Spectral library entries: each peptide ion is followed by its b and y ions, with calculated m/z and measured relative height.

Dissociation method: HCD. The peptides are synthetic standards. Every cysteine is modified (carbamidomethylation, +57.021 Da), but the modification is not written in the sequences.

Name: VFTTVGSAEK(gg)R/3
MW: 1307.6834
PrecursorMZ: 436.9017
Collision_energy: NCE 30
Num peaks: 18
175.119 4 y1
247.144 16 b2
309.172 4 y4(2+)
348.192 2 b3
352.688 6 y5(2+)
381.199 3 y6(2+)
417.257 16 y2
430.733 8 y7(2+)
481.257 4 y8(2+)
531.781 2 y9(2+)
546.299 25 y3
567.793 4 b10(2+)
617.337 19 y4
704.369 24 y5
761.390 100 y6
763.398 3 b8
860.458 39 y7
961.506 8 y8

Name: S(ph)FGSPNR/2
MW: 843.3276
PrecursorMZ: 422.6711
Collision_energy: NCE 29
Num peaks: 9
175.119 11 y1
237.127 3 y4(2+)
289.162 1 y2
315.074 2 b2
372.096 1 b3
386.215 36 y3
473.247 100 y4
530.268 91 y5
677.337 20 y6

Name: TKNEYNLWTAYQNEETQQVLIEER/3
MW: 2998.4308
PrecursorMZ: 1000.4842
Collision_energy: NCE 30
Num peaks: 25
175.119 28 y1
230.150 11 b2
304.162 56 y2
344.193 3 b3
433.204 100 y3
473.235 4 b4
546.288 71 y4
636.299 14 b5
659.372 99 y5
750.342 11 b6
758.441 62 y6
863.426 32 b7
886.499 55 y7
993.447 3 b16(2+)
1014.558 41 y8
1049.505 19 b8
1115.605 60 y9
1121.506 3 b18(2+)
1150.553 9 b9
1221.590 21 b10
1244.648 40 y10
1373.691 20 y11
1384.653 8 b11
1385.651 9 y22(2+)
1487.734 22 y12

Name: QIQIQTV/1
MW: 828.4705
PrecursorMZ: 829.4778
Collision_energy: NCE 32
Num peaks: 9
118.086 5 y1
219.134 3 y2
242.150 60 b2
347.193 8 y3
370.208 100 b3
483.293 16 b4
588.335 2 y5
611.351 5 b5
712.399 2 b6

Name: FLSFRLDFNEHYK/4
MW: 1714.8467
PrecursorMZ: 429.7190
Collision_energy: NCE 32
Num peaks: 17
147.113 24 y1
224.121 8 y3(2+)
261.160 12 b2
310.176 59 y2
345.664 4 y5(2+)
419.198 13 y6(2+)
447.235 33 y3
485.905 24 y11(3+)
576.278 25 y4
611.304 13 y9(2+)
684.838 41 y10(2+)
690.321 29 y5
728.354 100 y11(2+)
837.389 13 y6
879.472 3 b7
952.416 4 y7
1065.500 3 y8

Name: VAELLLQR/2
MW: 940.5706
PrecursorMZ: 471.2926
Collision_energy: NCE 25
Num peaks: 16
171.113 53 b2
175.119 7 y1
265.176 3 y4(2+)
300.155 33 b3
303.178 18 y2
321.719 2 y5(2+)
386.240 3 y6(2+)
413.239 13 b4
416.262 46 y3
421.758 3 y7(2+)
526.324 6 b5
529.346 58 y4
639.408 2 b6
642.430 52 y5
771.472 100 y6
842.509 49 y7

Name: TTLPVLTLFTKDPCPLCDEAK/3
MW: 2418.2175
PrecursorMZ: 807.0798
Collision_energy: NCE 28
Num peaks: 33
147.113 5 y1
203.103 26 b2
218.150 7 y2
316.187 2 b3
347.193 5 y3
413.239 2 b4
416.697 4 y7(2+)
462.219 5 y4
496.712 1 y8(2+)
512.308 3 b5
545.239 13 y9(2+)
602.752 2 y10(2+)
622.250 9 y5
625.392 2 b6
666.800 5 y11(2+)
714.411 2 b13(2+)
717.324 9 y12(2+)
735.334 2 y6
790.858 18 y13(2+)
832.387 34 y7
847.400 14 y14(2+)
897.924 24 y15(2+)
954.466 34 y16(2+)
992.418 3 y8
1004.000 7 y17(2+)
1052.526 100 y18(2+)
1089.470 48 y9
1109.068 13 y19(2+)
1204.497 16 y10
1332.592 5 y11
1433.640 9 y12
1580.708 7 y13
1693.792 2 y14

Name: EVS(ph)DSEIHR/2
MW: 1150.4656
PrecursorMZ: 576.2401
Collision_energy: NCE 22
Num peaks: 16
175.119 47 y1
229.118 32 b2
312.178 83 y2
321.172 9 y5(2+)
378.685 12 y6(2+)
396.117 13 b3
425.262 43 y3
462.185 100 y7(2+)
511.144 12 b4
511.719 15 y8(2+)
554.305 25 y4
641.337 63 y5
727.218 6 b6
756.363 28 y6
923.362 67 y7
977.361 11 b8

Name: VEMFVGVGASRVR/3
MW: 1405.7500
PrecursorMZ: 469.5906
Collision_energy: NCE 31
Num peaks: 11
175.119 4 y1
229.118 28 b2
323.193 1 y6(2+)
360.159 3 b3
372.727 1 y7(2+)
401.238 18 y8(2+)
450.772 25 y9(2+)
524.307 38 y10(2+)
589.827 100 y11(2+)
654.348 36 y12(2+)
801.469 3 y8

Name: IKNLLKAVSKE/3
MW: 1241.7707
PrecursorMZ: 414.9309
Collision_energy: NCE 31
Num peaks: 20
148.060 35 y1
242.186 19 b2
276.155 26 y2
331.198 12 y6(2+)
355.750 2 b6(2+)
356.229 19 b3
363.187 49 y3
387.740 6 y7(2+)
391.268 4 b7(2+)
444.282 17 y8(2+)
462.256 25 y4
469.313 26 b4
501.303 50 y9(2+)
533.293 51 y5
565.351 100 y10(2+)
582.397 8 b5
661.388 34 y6
774.472 18 y7
887.556 8 y8
1001.599 9 y9

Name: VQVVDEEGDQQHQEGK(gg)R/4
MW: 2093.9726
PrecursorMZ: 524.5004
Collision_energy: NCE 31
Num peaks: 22
175.119 4 y1
228.134 37 b2
327.203 26 b3
413.866 2 y9(3+)
426.271 9 b4
432.873 2 y10(3+)
434.723 9 y6(2+)
474.278 7 y3
498.752 5 y7(2+)
541.298 11 b5
562.781 11 y8(2+)
603.321 7 y4
620.295 21 y9(2+)
648.806 100 y10(2+)
670.341 10 b6
713.327 21 y11(2+)
731.379 9 y5
777.848 5 y12(2+)
835.362 19 y13(2+)
868.438 8 y6
884.896 3 y14(2+)
996.497 1 y7